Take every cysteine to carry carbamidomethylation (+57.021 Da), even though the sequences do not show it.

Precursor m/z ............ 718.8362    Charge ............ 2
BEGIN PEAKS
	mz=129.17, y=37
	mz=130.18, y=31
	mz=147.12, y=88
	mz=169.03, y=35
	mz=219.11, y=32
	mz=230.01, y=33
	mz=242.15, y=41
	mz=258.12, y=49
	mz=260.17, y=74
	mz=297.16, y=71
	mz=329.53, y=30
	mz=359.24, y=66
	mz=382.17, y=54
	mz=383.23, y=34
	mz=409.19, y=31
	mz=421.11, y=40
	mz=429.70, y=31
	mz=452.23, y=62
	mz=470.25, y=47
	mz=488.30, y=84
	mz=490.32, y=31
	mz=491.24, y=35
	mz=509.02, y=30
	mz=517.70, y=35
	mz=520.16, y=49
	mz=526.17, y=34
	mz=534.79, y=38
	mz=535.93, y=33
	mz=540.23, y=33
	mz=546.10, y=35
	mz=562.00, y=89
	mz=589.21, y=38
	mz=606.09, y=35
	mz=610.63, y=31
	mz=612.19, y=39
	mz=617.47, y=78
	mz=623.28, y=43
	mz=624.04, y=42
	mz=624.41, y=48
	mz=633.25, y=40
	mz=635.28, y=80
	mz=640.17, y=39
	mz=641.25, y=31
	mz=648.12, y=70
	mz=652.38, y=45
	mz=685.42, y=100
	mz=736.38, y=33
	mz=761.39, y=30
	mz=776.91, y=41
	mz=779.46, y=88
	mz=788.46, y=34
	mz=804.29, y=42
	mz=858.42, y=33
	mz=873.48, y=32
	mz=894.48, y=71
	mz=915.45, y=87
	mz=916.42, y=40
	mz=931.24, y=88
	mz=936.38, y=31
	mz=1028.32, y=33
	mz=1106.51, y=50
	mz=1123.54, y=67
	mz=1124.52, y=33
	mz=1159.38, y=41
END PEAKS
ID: QGQNDDYQEVIK
Confidence: 0.99
PTMs: none; Mass error: -0.1 ppm; Explained intensity: 25%; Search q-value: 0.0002; Source protein: Tetratricopeptide TPR_2 (Tery_3314, Q10ZA6); Residues: 1222-1233; Organism: Trichodesmium erythraeum; Observed mass: 1435.658 Da
Annotation: 147.12: y1, 779.46: y6, 488.30: y4, 260.17: y2, 297.16: b3-NH3, 894.48: y7, 1123.54: y9, 359.24: y3, 242.15: y2-H2O, 169.03: b2-NH3, 526.17: b5-NH3, 1124.52: y9 M+1

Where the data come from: The biological source of the sample is Trichodesmium erythraeum IMS101. Conditions of this sample: strain: IMS101. enzyme=trypsin. Which instrument? Orbitrap Fusion. Expect fragment mass errors of up to 0.5 m/z.